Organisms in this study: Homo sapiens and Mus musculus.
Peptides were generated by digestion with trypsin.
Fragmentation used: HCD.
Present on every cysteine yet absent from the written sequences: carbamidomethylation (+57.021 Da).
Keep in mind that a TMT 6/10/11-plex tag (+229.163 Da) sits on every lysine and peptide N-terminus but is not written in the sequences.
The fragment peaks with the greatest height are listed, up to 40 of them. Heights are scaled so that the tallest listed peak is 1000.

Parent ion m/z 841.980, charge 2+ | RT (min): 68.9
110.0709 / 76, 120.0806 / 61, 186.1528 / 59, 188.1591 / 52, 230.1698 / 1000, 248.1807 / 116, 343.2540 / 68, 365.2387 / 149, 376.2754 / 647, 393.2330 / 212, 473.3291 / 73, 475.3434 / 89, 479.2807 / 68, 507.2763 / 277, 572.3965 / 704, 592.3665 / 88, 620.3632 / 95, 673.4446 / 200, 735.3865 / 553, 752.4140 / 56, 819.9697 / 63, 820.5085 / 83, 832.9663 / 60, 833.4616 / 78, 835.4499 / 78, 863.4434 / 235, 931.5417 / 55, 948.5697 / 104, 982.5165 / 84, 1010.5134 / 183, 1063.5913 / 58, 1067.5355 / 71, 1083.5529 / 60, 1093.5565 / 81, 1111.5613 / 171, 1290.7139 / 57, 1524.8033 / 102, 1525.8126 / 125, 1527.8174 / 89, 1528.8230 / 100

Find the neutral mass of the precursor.
1681.945 Da, calculated as (m/z − 1.00728) × 2.

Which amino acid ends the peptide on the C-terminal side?
That is lysine (K).

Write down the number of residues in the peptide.
Number of residues: 10.

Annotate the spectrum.
230.1698 = whole tag; 572.3965 = y3; 376.2754 = y1; 735.3865 = b4; 507.2763 = b2; 863.4434 = b5; 393.2330 = b1; 673.4446 = y4; 1010.5134 = b6; 1111.5613 = b7; 365.2387 = a1; 948.5697 = y6; 620.3632 = b3; 475.3434 = y2; 592.3665 = a3; 982.5165 = a6; 820.5085 = y5; 1093.5565 = b7-H2O; 835.4499 = a5; 833.4616 = prec-NH3++; 479.2807 = a2; 120.0806 = imm(F); 832.9663 = prec-H2O++; 1063.5913 = y7; 1290.7139 = y9; 931.5417 = y6-NH3

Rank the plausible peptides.
YNLDQFTPVK
Assignment confidence: firm

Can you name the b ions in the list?
b1, b2, b3, b4, b5, b6 and b7.

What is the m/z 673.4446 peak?
The peak at m/z 673.4446 is the ion y4, which here means the last 4 residues (TPVK), charge 1+.